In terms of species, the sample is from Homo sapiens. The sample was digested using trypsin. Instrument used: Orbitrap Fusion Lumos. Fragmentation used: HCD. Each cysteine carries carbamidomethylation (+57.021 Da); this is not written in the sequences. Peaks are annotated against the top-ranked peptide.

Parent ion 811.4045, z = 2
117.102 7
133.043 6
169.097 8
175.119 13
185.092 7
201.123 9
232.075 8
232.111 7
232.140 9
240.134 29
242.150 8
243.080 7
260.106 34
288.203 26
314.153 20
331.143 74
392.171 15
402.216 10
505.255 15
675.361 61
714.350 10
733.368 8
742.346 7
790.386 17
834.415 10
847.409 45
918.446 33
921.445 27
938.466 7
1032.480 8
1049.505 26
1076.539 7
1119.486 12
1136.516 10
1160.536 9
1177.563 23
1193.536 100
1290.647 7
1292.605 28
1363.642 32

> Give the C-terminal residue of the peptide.
Arginine, i.e. R.

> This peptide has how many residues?
Peptide length = 14 residues.

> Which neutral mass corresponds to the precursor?
1620.794 Da, where the mass equals 2 times (m/z − 1.00728).

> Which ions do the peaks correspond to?
175.119 (y1 +R); 288.203 (y2 +L); 733.368 (y6); 834.415 (y7 +T); 921.445 (y8 +S); 1049.505 (y9 +Q); 1177.563 (y10 +Q); 1290.647 (y11 +L); 201.123 (b2 +IS); 1032.480 (y9-NH3); 1160.536 (y10-NH3); 314.153 (b3-H2O); 331.143 (internal CGL); 133.043 (imm. C(cam))

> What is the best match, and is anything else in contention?
ISMLQQSTCGLDLR - 99%

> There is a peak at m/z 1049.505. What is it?
m/z 1049.505 represents y9, namely the last 9 residues (QSTCGLDLR), charge 1+.

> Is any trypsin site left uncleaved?
No, none.

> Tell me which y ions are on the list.
y1, y2, y6, y7, y8, y9, y10 and y11.